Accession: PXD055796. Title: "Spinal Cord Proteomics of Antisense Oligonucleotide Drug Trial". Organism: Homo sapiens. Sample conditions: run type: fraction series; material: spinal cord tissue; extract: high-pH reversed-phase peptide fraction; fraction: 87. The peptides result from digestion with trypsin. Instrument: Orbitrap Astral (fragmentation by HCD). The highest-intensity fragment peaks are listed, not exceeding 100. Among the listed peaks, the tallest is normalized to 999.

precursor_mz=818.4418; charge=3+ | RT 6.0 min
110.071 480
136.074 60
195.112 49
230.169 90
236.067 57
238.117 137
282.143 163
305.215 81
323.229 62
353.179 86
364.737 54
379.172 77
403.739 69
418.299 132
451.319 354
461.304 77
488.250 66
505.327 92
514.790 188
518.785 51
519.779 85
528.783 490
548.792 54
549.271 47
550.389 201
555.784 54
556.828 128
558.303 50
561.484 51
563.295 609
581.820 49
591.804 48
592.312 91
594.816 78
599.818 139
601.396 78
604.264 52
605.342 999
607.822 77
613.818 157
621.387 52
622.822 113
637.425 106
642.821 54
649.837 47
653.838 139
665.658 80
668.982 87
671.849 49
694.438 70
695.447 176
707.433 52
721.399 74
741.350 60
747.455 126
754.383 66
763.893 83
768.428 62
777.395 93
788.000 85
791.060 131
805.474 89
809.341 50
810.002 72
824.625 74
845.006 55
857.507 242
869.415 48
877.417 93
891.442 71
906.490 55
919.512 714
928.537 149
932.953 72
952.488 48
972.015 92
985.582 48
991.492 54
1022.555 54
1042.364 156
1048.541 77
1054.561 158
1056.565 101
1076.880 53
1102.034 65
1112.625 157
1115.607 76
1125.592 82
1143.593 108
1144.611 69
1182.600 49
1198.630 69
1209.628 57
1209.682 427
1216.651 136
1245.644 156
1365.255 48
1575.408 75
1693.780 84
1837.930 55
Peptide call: (+304.21)-LSLEGDHSTPPSAYGSVK(+304.21) (prob. 99%)
Mods: a TMTpro tag on the N-terminus and a TMTpro tag on K18 | Monoisotopic mass: 2452.3095 Da | Precursor error: -2.4 ppm | Matched intensity: 56% | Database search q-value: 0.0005 | Measured neutral mass: 2452.304 Da | Order taken from the database: L3-E4, G5-D6, P11-S12
Peak identities:
mz,ion
110.071,H immonium
136.074,Y immonium
195.112,internal PP
282.143,internal PPS
305.215,cleaved tag
353.179,internal PPSA
418.299,b1+
451.319,y1+
505.327,b2+
519.779,b7-H2O++
528.783,b7++
550.389,y2+
556.828,y8++
563.295,b8-H2O++
605.342,y9++
613.818,b9-H2O++
622.822,b9++
637.425,y3+
694.438,y4+
747.455,b4+
754.383,b12-H2O++
857.507,y5+
919.512,b6+
928.537,y6+
952.488,b16++
1056.565,b7+
1112.625,y8+
1115.607,a8+
1125.592,b8-H2O+
1143.593,b8+
1209.682,y9+